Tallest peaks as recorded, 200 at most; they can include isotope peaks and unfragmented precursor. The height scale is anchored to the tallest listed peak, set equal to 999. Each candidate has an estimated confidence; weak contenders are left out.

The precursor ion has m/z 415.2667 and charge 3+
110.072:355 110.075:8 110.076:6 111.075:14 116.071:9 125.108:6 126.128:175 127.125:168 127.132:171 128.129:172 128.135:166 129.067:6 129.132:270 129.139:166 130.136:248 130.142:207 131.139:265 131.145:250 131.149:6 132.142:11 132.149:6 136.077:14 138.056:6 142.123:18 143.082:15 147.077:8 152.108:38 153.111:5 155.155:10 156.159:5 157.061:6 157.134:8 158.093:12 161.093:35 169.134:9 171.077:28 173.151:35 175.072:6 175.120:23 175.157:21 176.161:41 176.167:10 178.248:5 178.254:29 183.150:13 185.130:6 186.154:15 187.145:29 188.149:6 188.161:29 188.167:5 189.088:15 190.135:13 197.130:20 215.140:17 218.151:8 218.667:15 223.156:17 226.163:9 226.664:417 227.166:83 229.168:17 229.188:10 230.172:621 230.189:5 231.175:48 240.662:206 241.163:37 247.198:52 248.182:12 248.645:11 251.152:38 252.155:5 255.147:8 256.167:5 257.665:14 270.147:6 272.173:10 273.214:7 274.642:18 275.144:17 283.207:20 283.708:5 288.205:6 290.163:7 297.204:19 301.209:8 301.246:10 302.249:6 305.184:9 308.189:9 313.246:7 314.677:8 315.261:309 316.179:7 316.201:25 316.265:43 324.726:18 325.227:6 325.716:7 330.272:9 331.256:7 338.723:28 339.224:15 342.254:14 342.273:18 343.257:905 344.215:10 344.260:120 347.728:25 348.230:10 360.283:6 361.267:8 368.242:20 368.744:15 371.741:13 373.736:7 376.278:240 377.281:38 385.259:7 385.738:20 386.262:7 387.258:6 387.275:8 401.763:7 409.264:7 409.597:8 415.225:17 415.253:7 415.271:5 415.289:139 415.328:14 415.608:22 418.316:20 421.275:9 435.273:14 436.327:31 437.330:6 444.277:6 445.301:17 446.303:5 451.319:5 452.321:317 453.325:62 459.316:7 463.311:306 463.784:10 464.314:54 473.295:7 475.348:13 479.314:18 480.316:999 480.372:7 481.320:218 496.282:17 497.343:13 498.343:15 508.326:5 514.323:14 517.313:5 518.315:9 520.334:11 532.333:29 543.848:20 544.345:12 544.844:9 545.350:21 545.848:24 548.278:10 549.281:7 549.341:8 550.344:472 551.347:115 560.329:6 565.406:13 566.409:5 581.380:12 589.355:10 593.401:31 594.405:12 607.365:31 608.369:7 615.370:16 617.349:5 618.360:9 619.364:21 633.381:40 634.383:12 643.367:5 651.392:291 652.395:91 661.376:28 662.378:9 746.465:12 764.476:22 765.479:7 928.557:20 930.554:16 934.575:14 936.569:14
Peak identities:
y1: 376.278
y2: 463.311
y3: 550.344
y4: 651.392
y5: 764.476
b1: 343.257
b2: 480.316
b2^2: 240.662
b3: 593.401
b3^2: 297.204
b4^2: 347.728
y2-H2O: 445.301
y2-H2O^2: 223.156
y3-H2O: 532.333
y4-H2O: 633.381
y5-H2O: 746.465
y5-H2O^2: 373.736
b4-H2O^2: 338.723
a1: 315.261
a2: 452.321
a3: 565.406
prec-H2O^3: 409.264
int SS-CO: 147.077
int SS-H2O: 157.061
int TS-CO: 161.093
int TS-H2O: 171.077
int SS: 175.072
int LT-CO: 187.145
int TS: 189.088
int LT-H2O: 197.130
int LT: 215.140
int HL: 251.152
imm. H: 110.072
intact tag: 230.172
reporter: 126.128
reporter: 127.125
reporter: 127.132
reporter: 128.129
reporter: 128.135
reporter: 129.132
reporter: 129.139
reporter: 130.136
reporter: 130.142
reporter: 131.139
reporter: 131.145
reporter: 131.149
imm. H+i: 111.075
reporter+i: 132.142
reporter+i: 132.149
int LT-CO+i: 188.149
intact tag+i: 231.175
b2^2+i: 241.163
int HL+i: 252.155
a1+i: 316.265
b4-H2O^2+i: 339.224
b1+i: 344.260
b4^2+i: 348.230
y1+i: 377.281
prec-H2O^3+i: 409.597
y2-H2O+i: 446.303
a2+i: 453.325
y2+i: 464.314
b2+i: 481.320
y3+i: 551.347
a3+i: 566.409
b3+i: 594.405
y4-H2O+i: 634.383
y4+i: 652.395
y5+i: 765.479
Match: (+229.16)-LHLTSSK(+229.16)
Reliability: high, 99%
Error: +6.5 ppm
Bond coverage: 6 of 6
Taxon: Desulfitobacterium hafniense
Order not shown by the fragments: none

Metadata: Sample from Desulfitobacterium hafniense DCB-2. Experimental condition: strain: DCB-2; material: cells; extract: OFF-Gel peptide fraction; fraction: 12. Digestion of the proteins employed trypsin. Setup: Orbitrap Fusion Lumos, HCD.